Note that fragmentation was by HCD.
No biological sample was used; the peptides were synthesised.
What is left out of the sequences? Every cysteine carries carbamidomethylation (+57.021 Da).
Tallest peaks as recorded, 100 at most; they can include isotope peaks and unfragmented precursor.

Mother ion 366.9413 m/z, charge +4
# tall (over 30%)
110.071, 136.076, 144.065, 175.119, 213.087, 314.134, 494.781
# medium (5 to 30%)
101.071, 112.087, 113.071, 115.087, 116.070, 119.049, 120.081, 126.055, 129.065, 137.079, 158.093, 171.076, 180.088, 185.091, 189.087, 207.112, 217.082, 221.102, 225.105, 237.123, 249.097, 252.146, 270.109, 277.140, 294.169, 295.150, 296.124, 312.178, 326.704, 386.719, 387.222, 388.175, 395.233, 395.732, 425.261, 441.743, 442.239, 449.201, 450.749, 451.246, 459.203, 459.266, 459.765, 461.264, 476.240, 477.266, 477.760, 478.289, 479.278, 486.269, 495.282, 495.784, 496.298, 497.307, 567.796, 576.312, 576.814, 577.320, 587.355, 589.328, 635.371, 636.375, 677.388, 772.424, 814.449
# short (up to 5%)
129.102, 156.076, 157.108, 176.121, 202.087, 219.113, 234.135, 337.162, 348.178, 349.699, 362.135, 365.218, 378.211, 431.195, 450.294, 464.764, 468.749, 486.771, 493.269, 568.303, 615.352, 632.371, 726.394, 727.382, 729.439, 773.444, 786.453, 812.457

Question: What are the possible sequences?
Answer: PDTYAQHRALHR
Confidence in the match: 99%

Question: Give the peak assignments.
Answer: 136.08 imm(Y) | 175.12 y_1 | 110.07 imm(H) | 494.78 y_8++ | 213.09 b_2 | 314.13 b_3 | 496.30 y_4 | 576.31 y_9++ | 395.23 y_6++ | 189.09 int(DT-CO) | 495.28 y_8++ isotope | 450.75 y_7-NH3++ | 635.37 y_5-NH3 | 312.18 y_2 | 296.12 b_3-H2O | 185.09 a_2 | 158.09 y_1-NH3 | 386.72 y_6-NH3++ | 112.09 imm(R-NH3) | 576.81 y_9++ isotope | 459.27 y_7++ | 486.27 y_8-NH3++ | 295.15 y_2-NH3 | 567.80 y_9-NH3++ | 294.17 y_2-H2O | 425.26 y_3 | 326.70 y_5++ | 395.73 y_6++ isotope | 451.25 y_7-NH3++ isotope | 217.08 int(DT) | 137.08 imm(Y) isotope | 495.78 y_8++ 2nd isotope | 387.22 y_6-NH3++ isotope | 101.07 imm(Q) | 636.38 y_5-NH3 isotope | 478.29 y_4-H2O | 497.31 y_4 isotope | 577.32 y_9++ 2nd isotope | 459.77 y_7++ isotope | 157.11 y_1-H2O | 486.77 y_8-NH3++ isotope | 176.12 y_1 isotope | 568.30 y_9-NH3++ isotope | 337.16 int(AQH)

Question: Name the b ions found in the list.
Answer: b2 and b3.

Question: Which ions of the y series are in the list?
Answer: y1, y2, y3, y4, y5, y6, y7, y8 and y9.

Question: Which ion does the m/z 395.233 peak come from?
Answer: The ion y_6++ gives the peak at m/z 395.233; it corresponds to the last 6 residues (HRALHR), charge 2+.